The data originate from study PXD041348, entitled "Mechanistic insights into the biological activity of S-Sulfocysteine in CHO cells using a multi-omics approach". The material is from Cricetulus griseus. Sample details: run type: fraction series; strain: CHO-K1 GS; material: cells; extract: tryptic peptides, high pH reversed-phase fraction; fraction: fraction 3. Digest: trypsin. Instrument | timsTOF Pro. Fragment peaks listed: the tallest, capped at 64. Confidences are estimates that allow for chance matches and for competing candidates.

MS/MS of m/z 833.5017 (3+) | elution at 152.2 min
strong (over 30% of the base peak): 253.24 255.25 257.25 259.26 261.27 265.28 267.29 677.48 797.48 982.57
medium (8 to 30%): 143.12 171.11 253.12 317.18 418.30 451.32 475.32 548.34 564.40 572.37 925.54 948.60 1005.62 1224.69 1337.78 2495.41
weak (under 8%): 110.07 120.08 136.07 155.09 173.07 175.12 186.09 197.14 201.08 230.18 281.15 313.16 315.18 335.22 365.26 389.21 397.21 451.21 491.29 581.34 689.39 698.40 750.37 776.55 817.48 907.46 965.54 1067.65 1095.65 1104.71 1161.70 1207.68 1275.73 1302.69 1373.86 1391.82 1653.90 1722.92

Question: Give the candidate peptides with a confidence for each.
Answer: (+304.21)-LGPPQQGLELGVGDGVLLK(+304.21) - 99%

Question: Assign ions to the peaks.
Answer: 418.30 [b1]; 451.32 [y1]; 475.32 [b2]; 564.40 [y2]; 572.37 [b3]; 677.48 [y3]; 776.55 [y4]; 797.48 [b5]; 925.54 [b6]; 948.60 [y6]; 965.54 [b7-NH3]; 982.57 [b7]; 1005.62 [y7]; 1067.65 [a8]; 1095.65 [b8]; 1104.71 [y8]; 1161.70 [y9]; 1207.68 [b9-NH3]; 1224.69 [b9]; 1337.78 [b10]; 1722.92 [b15]

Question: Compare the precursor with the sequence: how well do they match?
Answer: +2.7 ppm, based on a calculated m/z of 833.4994.

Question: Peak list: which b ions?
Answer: b1, b2, b3, b5, b6, b7, b8, b9, b10 and b15.

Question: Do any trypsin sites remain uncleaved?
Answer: The peptide contains none.

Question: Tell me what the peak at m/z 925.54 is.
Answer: At m/z 925.54 the ion is b6, which denotes the first 6 residues (LGPPQQ), charge 1+.